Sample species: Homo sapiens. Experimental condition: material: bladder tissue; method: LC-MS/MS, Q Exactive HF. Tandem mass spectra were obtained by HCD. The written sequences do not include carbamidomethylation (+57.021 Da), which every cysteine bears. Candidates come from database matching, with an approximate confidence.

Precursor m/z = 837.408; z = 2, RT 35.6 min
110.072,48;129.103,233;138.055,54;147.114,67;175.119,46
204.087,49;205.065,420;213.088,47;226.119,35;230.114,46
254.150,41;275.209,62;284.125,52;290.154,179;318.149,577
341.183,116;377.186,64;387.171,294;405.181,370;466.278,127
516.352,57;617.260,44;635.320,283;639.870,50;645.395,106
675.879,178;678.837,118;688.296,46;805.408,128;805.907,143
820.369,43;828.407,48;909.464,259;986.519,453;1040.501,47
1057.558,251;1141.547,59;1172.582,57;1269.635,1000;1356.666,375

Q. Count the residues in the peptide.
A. 16 residues in total.

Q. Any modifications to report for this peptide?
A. Yes, the peptide carries oxidation on M1.

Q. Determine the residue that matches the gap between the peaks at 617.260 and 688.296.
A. Observed difference: 71.036. Matching residue: alanine (A). Residue mass: 71.037.

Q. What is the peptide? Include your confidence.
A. M(+15.99)GLSPDAPEDEAGIKK
Reliability: 99%
Runners-up: none close

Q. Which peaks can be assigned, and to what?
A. 147.114 -> y1, 275.209 -> y2, 516.352 -> y5, 645.395 -> y6, 986.519 -> y9, 1057.558 -> y10, 1172.582 -> y11, 1269.635 -> y12, 635.320 -> y12(2+), 1356.666 -> y13, 678.837 -> y13(2+), 205.065 -> b2, 318.149 -> b3, 405.181 -> b4, 617.260 -> b6, 688.296 -> b7, 129.103 -> y1-18, 254.150 -> b3-64, 341.183 -> b4-64, 387.171 -> b4-18, 290.154 -> a3, 377.186 -> a4, 805.408 -> parent-64(2+), 828.407 -> parent-18(2+), 213.088 -> internal PD, 284.125 -> internal PDA, 805.907 -> parent-64(2+) 13C

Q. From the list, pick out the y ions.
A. y1, y2, y5, y6, y9, y10, y11, y12 and y13.

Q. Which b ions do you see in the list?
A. b2, b3, b4, b6 and b7.